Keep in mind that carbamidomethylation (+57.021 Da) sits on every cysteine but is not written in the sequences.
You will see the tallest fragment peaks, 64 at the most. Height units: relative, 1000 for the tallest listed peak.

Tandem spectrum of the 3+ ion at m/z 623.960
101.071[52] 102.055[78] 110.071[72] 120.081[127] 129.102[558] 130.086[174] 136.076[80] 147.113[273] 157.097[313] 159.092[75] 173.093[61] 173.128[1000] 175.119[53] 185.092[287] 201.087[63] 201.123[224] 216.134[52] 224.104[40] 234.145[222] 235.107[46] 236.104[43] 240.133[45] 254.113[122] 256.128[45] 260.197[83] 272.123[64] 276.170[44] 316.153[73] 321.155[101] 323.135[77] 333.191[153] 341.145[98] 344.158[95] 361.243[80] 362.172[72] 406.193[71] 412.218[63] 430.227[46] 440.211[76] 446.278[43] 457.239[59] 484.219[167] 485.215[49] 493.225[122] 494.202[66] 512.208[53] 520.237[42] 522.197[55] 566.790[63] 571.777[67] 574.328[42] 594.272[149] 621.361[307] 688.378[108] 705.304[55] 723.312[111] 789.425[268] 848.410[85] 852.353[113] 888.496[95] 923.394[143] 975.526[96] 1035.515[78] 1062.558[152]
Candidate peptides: {"SLDFKEQVAEETSGDSK": 0.99}
PTMs: none; Bonds covered: 11 of 16; Source protein: Replication factor C subunit 1 (RFC1, P35251); Protein positions: 552-568; Precursor neutral mass: 1868.858 Da
Peak identities:
m/z 101.071: imm. Q
m/z 102.055: imm. E
m/z 120.081: imm. F
m/z 129.102: y1-H2O
m/z 130.086: y1-NH3
m/z 147.113: y1
m/z 173.128: a2
m/z 201.123: b2
m/z 216.134: y2-H2O
m/z 234.145: y2
m/z 316.153: b3
m/z 406.193: y4
m/z 493.225: y5
m/z 520.237: internal DFKE
m/z 594.272: y6
m/z 705.304: y7-H2O
m/z 723.312: y7
m/z 848.410: b7
m/z 852.353: y8
m/z 923.394: y9

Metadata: The biological material was derived from Homo sapiens. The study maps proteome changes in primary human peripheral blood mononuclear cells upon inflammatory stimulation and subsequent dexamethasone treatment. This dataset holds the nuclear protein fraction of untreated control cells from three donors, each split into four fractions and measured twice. Sample conditions: material: peripheral blood mononuclear cells; treatment: untreated control; extract: nuclear proteins; method: Q Exactive LC-MS/MS. enzyme=trypsin. How were the ions fragmented? By HCD.